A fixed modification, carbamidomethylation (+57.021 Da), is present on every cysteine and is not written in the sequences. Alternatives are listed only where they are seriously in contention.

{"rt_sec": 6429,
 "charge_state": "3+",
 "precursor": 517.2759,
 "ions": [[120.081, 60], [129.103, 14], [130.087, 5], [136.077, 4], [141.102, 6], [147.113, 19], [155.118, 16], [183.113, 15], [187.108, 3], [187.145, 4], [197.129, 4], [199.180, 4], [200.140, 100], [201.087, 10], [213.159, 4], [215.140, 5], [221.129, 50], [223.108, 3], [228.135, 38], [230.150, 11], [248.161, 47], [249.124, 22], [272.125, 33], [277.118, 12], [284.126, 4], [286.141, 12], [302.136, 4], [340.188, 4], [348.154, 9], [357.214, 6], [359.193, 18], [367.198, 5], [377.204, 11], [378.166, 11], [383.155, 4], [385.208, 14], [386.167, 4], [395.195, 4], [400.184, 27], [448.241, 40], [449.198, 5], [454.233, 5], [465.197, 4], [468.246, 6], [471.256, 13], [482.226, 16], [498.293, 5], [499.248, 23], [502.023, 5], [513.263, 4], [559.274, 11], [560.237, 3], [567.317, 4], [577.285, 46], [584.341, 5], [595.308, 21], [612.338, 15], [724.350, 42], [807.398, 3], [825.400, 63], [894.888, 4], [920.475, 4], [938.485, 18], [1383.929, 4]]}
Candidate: NIGDVLITFEAETK
Confidence in the match: secure
Modifications: none
Mass error: +1.5 ppm
Matched intensity: 87%
Organism: Paracoccus denitrificans
Neutral mass: 1548.806 Da
Residues the ladder does not order: N1-I2, G3-D4
Interpreted peaks: 200.140 (a2), 825.400 (y7), 120.081 (Imm-F), 221.129 (int. TF-CO), 248.161 (y2), 577.285 (y5), 724.350 (y6), 448.241 (y4), 228.135 (b2), 272.125 (int. GDV), 400.184 (b4), 499.248 (b5), 249.124 (int. TF), 595.308 (b6-NH3), 147.113 (y1), 938.485 (y8), 359.193 (y3-H2O), 482.226 (b5-NH3), 612.338 (b6), 385.208 (int. IGDV), 129.103 (y1-H2O), 471.256 (a5), 286.141 (int. IGD), 277.118 (int. FE), 559.274 (y5-H2O), 377.204 (y3), 378.166 (int. TFE), 230.150 (y2-H2O), 201.087 (int. EA), 348.154 (int. FEA), 130.087 (y1-NH3), 215.140 (int. IT), 584.341 (a6), 187.145 (int. IT-CO), 383.155 (b4-NH3), 213.159 (int. VL), 920.475 (y8-H2O), 197.129 (int. IT-H2O), 302.136 (int. AET), 284.126 (int. AET-H2O)

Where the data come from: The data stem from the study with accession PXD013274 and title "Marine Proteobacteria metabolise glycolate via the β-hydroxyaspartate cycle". Biological source: Paracoccus denitrificans PD1222. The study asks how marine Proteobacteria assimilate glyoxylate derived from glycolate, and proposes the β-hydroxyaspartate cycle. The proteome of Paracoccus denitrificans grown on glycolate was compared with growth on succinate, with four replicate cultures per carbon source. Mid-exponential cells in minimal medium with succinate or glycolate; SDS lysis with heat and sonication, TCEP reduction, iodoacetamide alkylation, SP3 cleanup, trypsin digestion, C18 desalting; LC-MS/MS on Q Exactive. Experimental condition: strain: PD1222; material: cells; time: mid-exponential phase; extract: SDS lysate, tryptic peptides (SP3). The proteins were cleaved with trypsin. Instrument for these spectra: Q Exactive.